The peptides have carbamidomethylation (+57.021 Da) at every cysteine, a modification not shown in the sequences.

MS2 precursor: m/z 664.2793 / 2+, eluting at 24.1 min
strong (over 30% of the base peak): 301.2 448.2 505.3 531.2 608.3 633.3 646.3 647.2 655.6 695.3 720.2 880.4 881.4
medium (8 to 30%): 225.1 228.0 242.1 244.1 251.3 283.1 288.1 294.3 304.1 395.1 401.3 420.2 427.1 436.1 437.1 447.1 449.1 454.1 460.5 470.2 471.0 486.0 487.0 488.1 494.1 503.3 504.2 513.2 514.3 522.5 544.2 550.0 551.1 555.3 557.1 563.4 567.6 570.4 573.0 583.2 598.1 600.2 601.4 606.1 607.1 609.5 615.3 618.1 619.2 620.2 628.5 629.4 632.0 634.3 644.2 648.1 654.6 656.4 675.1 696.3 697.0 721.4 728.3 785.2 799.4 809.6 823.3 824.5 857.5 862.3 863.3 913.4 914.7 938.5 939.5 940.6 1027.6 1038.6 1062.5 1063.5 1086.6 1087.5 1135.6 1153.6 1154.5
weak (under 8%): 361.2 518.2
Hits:
1) (+27.99)-GSQFGQSCCLR, strong
Chemical formula: C52H82N18O19S2
Calculated mass: 1326.5445 Da
Error: -0.3 ppm
From protein: Bifunctional glutamate/proline--tRNA ligase (EPRS1, P07814)
Protein's organism: Homo sapiens
Residues whose order the peaks leave open: G1-Q3
Peak assignments: 283.1 = b_3-H2O, 288.1 = y_2, 301.2 = b_3, 420.2 = a_4, 448.2 = b_4 or y_3, 505.3 = b_5, 608.3 = y_4, 615.3 = b_6-H2O, 633.3 = b_6, 634.3 = b_6 isotope, 655.6 = parent-H2O++, 695.3 = y_5, 696.3 = y_5 isotope, 720.2 = b_7, 721.4 = b_7 isotope, 823.3 = y_6, 862.3 = b_8-H2O or y_7-H2O, 880.4 = y_7, 881.4 = y_7 isotope, 1027.6 = y_8, 1135.6 = b_10-H2O, 1153.6 = b_10, 1154.5 = b_10 isotope

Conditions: Species of origin: Homo sapiens. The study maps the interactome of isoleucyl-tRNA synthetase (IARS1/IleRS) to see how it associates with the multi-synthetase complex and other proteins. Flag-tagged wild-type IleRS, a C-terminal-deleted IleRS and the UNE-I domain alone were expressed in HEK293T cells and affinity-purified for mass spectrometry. Sample details: strain: HEK293T; material: cells; extract: anti-Flag affinity purification eluate, in-gel tryptic digest. The protease here was trypsin. The instrument was Orbitrap Fusion Lumos, and the fragmentation method was CID. Fragment masses are of low resolution, good to about 0.5 m/z.